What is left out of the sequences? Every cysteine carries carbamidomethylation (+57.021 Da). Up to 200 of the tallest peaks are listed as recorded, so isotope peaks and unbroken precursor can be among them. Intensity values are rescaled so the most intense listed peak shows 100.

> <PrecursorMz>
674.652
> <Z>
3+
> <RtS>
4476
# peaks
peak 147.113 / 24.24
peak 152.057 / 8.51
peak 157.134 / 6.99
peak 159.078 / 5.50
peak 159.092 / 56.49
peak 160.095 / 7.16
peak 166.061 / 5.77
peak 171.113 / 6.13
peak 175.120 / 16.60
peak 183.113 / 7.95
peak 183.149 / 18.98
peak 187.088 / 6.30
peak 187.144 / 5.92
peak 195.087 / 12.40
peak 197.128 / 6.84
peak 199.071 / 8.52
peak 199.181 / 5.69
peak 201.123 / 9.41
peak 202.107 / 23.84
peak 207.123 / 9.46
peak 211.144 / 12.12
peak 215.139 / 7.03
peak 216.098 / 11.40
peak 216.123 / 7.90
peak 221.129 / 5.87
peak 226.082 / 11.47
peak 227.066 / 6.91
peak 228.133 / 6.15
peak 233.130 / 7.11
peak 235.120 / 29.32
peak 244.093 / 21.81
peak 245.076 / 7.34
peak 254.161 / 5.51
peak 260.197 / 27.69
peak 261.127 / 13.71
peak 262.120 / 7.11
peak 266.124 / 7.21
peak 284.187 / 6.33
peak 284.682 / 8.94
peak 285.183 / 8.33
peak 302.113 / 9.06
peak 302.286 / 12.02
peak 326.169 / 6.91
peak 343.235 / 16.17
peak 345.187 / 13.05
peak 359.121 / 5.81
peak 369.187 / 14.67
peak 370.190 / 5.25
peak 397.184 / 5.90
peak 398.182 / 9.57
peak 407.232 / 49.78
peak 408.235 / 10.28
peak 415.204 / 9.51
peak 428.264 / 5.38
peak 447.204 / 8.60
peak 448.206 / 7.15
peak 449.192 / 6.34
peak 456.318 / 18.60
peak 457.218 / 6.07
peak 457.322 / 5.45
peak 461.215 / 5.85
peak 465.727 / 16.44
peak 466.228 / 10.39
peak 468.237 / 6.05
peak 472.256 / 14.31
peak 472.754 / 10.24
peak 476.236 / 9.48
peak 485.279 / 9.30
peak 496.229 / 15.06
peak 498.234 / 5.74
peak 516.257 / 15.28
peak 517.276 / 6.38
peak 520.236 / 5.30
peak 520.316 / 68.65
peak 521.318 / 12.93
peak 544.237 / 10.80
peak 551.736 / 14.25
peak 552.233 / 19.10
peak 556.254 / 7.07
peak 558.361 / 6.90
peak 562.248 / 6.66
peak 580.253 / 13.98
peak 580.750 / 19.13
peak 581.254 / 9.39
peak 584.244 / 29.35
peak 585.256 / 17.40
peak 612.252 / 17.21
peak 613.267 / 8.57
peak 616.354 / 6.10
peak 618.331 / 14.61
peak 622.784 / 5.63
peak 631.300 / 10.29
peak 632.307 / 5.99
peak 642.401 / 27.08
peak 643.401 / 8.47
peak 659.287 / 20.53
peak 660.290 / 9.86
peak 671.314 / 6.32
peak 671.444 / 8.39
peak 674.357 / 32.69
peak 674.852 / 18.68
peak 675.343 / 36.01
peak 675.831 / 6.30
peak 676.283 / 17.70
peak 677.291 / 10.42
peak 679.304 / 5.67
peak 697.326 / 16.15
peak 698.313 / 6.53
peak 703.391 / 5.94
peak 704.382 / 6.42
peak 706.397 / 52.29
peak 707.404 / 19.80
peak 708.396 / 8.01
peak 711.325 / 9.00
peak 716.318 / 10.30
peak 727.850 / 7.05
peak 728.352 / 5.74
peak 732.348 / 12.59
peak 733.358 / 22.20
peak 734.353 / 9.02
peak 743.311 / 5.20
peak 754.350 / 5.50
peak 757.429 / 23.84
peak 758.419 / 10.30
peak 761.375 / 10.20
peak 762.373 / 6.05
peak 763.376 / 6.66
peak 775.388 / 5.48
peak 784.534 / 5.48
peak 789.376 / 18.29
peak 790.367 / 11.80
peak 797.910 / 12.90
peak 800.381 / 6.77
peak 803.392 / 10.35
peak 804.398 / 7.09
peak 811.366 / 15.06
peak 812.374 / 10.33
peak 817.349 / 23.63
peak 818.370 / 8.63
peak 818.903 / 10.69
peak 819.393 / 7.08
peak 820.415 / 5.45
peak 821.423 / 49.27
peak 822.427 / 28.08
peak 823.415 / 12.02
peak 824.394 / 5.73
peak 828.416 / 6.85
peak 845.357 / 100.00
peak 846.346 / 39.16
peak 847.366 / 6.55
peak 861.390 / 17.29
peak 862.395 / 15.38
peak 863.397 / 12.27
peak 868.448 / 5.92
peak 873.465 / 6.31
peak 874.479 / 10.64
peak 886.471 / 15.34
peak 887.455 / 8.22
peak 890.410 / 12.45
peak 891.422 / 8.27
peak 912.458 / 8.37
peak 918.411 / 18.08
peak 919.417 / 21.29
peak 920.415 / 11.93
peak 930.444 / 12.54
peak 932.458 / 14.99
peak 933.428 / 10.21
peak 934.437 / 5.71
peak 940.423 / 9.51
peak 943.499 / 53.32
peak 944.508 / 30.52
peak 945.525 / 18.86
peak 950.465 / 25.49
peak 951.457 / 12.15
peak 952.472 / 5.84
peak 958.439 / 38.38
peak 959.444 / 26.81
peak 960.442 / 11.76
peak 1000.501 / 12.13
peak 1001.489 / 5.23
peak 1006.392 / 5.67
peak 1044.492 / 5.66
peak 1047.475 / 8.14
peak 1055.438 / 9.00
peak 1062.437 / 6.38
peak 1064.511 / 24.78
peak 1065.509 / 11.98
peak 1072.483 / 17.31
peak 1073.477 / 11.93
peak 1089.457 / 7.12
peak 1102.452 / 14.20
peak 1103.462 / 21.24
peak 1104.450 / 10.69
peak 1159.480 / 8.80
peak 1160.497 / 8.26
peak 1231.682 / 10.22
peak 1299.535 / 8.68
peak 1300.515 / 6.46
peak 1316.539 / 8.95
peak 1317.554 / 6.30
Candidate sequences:
- GGFPHYGEINEDWLM(+15.99)LK (very strong)
PTMs: oxidation on M15
Backbone bonds with an ion: 13 of 16
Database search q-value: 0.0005
Protein: Ribosomal protein L3 (Esi_0110_0046, D7FHR5)
Location: 342-358
Organism: Ectocarpus siliculosus
Measured neutral mass: 2020.934 Da
Cleavage: one end was not made by the enzyme
Stretches of unproven order: G1-F3, P4-H5
What each peak is: y1 (147.113), y2 (260.197), y3 (407.232), y4 (520.316), y5 (706.397), y6 (821.423), y7 (950.465), y8 (1064.511), b3 (262.120), b5 (496.229), b6 (659.287), b7 (716.318), b8 (845.357), b9 (958.439), b10 (1072.483), y3-CH4SO (343.235), y4-CH4SO (456.318), y5-CH4SO (642.401), y5-NH3++ (345.187), y6-CH4SO (757.429), y7-CH4SO (886.471), y7-H2O (932.458), y8-NH3 (1047.475), b9-H2O (940.423), b12-NH3 (1299.535), b13-NH3++ (743.311), a5 (468.237), a6 (631.300), a9 (930.444), a10 (1044.492), internal NED (359.121), internal PHY (398.182), internal WLM(+15.99) (447.204), internal EDWL (544.237), internal PHYGE (584.244), internal PHYGEI (697.326), imm W (159.092), imm W isotope (160.095), y3 isotope (408.235), y4-CH4SO isotope (457.322), y4 isotope (521.318), a6 isotope (632.307), y5-CH4SO isotope (643.401), b6 isotope (660.290), y5 isotope (707.404), y6 isotope (822.427), b9 isotope (959.444), b9 2nd isotope (960.442), y8 isotope (1065.509)

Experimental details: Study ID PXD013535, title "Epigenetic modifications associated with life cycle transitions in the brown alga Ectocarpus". The sample was prepared from Ectocarpus siliculosus. Sample conditions: strain: Ec32; material: histones from isolated nuclei; extract: acid-extracted histones, SDS-PAGE gel band, protease digest. Digestion was done with trypsin. How were the spectra acquired? On Q Exactive HF-X, using HCD.